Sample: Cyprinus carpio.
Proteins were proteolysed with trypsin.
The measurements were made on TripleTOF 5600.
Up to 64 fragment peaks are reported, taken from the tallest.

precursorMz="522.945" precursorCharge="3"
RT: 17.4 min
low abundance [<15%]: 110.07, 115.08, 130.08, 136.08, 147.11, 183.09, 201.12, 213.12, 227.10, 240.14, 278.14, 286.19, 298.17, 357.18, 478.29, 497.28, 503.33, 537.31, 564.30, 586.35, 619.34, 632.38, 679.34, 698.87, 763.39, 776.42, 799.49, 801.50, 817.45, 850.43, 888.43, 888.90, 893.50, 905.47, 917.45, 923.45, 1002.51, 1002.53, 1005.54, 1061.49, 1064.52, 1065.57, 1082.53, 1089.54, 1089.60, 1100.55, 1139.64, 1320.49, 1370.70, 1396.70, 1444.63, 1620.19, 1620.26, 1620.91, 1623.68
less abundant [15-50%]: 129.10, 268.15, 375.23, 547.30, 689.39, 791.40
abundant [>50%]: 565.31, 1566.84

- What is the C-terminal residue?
  Arginine, i.e. R.

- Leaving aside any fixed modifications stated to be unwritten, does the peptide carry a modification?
  Yes. Modification(s): cyclisation to pyroglutamate on the N-terminus.

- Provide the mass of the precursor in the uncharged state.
  1565.813 Da [(m/z − 1.00728) × 3].

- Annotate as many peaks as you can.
  375.23 → y3 +LSR
503.33 → y4 +K
632.38 → y5 +E
689.39 → y6 +G
776.42 → y7 +S
905.47 → y8 +E
1002.51 → y9 +P
1089.54 → y10 +S
268.15 → b2 +(pyro)-QR
565.31 → b5 +PIS
791.40 → b7 +PE
1064.52 → b10 +SGE
888.43 → y8-NH3
547.30 → b5-H2O
917.45 → b9-H2O
537.31 → a5

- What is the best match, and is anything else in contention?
  (pyro)-QRPISPESGEKLSR
Match probability: 0.99

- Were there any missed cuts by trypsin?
  The chain stayed uncut after K11, which makes 1.

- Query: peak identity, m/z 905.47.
  The ion y8 accounts for m/z 905.47: the last 8 residues (ESGEKLSR), charge 1+.

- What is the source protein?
  Cell division control protein 42 homolog (cdc42l, A0A8C2D9F5), residues 134 to 147.

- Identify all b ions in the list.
  b2, b5, b7 and b10.